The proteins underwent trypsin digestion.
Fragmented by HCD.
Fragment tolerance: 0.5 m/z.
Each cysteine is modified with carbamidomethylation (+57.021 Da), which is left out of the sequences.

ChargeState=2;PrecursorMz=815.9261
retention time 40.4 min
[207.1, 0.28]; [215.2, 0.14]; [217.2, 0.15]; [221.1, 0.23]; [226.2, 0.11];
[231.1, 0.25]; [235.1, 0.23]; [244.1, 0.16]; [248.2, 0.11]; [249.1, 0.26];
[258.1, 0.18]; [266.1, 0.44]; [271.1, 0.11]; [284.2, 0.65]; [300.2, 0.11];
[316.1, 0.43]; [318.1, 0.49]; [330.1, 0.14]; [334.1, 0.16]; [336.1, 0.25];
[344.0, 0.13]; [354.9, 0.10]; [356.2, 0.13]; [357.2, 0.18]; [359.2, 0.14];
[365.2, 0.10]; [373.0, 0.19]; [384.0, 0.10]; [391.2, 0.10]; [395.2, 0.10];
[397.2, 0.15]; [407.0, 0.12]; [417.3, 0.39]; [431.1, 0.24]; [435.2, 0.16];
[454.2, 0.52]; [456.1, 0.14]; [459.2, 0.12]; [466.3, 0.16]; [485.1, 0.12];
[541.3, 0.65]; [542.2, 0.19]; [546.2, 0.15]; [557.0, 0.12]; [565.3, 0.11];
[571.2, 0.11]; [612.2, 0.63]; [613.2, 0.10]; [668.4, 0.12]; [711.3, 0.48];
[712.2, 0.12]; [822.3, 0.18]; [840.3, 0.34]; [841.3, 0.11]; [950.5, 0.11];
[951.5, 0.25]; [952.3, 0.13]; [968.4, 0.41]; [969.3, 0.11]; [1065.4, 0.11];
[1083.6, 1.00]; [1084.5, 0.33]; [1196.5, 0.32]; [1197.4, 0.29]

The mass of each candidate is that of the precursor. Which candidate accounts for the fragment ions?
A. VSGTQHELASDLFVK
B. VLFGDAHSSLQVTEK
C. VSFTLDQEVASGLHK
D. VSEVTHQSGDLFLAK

C = VSFTLDQEVASGLHK.

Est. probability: 99%
Peaks accounted for:
mz,ion
1083.6,y10
284.2,y2
541.3,y5
612.2,y6
454.2,y4
711.3,y7
266.1,y2-H2O
316.1,b3-H2O
968.4,y9
840.3,y8
1084.5,y10 13C
1196.5,y11
1197.4,y11 13C
542.2,y5 13C
435.2,b4
334.1,b3
397.2,y3
356.2,y7++
712.2,y7 13C
950.5,y9-H2O
969.3,y9 13C
841.3,y8 13C
1065.4,y10-H2O
613.2,y6 13C